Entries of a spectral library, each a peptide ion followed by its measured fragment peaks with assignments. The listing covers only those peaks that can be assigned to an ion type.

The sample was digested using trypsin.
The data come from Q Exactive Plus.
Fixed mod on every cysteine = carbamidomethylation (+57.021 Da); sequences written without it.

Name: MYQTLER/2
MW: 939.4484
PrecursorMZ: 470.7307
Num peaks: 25
74.061 60 immonium T
84.045 233 immonium E-H2O
86.097 310 immonium L/I
101.071 253 immonium Q
102.055 83 immonium E
104.053 719 immonium M
112.087 22 immonium R-NH3
136.076 767 immonium Y
158.092 28 y1-NH3
175.119 366 y1
187.144 77 int(TL-CO)
197.128 22 int(TL-H2O)
215.139 23 int(TL)
267.116 999 a2
287.134 60 y2-NH3
292.129 87 int(YQ)
295.112 98 b2
304.161 88 y2
314.673 62 y5-H2O^2+
417.245 110 y3
518.293 582 y4
628.340 206 y5-H2O
629.323 252 y5-NH3
646.350 827 y5
809.415 457 y6
Conf.: confident

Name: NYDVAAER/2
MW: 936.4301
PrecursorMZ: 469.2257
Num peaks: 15
72.081 502 immonium V
84.045 237 immonium E-H2O
87.056 171 a1
88.040 458 immonium D
136.076 999 immonium Y
175.119 419 y1
250.118 796 a2
261.086 86 b2-NH3
278.113 173 b2
304.162 88 y2
375.198 171 y3
446.236 585 y4
545.305 549 y5
660.330 911 y6
823.395 324 y7
Conf.: probable